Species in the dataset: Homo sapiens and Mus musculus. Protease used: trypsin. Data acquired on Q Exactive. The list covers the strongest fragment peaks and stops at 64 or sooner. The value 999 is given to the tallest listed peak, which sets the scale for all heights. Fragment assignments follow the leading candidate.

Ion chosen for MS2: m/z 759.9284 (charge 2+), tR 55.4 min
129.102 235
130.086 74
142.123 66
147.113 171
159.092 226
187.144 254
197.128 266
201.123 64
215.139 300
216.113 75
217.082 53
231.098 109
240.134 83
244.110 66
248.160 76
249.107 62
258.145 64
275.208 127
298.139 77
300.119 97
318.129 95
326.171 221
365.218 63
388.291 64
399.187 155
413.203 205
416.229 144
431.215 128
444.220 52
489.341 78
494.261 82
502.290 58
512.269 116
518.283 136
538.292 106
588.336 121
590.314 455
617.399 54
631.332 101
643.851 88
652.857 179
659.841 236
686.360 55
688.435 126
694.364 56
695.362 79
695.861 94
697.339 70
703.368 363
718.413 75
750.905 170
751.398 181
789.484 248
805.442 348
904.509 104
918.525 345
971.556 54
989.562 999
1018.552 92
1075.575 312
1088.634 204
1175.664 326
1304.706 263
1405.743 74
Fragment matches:
m/z 129.102: y1-18
m/z 130.086: y1-17
m/z 147.113: y1
m/z 187.144: a2
m/z 197.128: b2-18
m/z 215.139: b2
m/z 217.082: int(ES)
m/z 231.098: int(TE)
m/z 275.208: y2
m/z 300.119: int(TES-18)
m/z 318.129: int(TES)
m/z 326.171: b3-18
m/z 388.291: y3
m/z 413.203: b4-18
m/z 431.215: b4
m/z 489.341: y4
m/z 512.269: b5-18
m/z 588.336: y11^2
m/z 617.399: y5
m/z 643.851: y12-18^2
m/z 652.857: y12^2
m/z 688.435: y6
m/z 789.484: y7
m/z 918.525: y8
m/z 971.556: y9-18
m/z 989.562: y9
m/z 1088.634: y10
m/z 1175.664: y11
m/z 1304.706: y12
m/z 1405.743: y13
Plausible peptides:
#1 ITESVAETAQTIKK [90%]
Elemental formula: C65H115N17O24
Calculated monoisotopic mass: 1517.8301 Da
Matched intensity: 56%
Backbone bonds with an ion: 13 of 13
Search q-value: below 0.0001
Species: Homo sapiens
Observed mass: 1517.842 Da
Residues whose order the peaks leave open: none
Likely interfering peptide: LSGWGNVSKPSGTTK/2 at m/z 759.90, with b2 201.123, y2 248.160, b3 258.145, y6 590.314, y7 718.413, y8 805.442, y9 904.509, y10 1018.552, y11 1075.575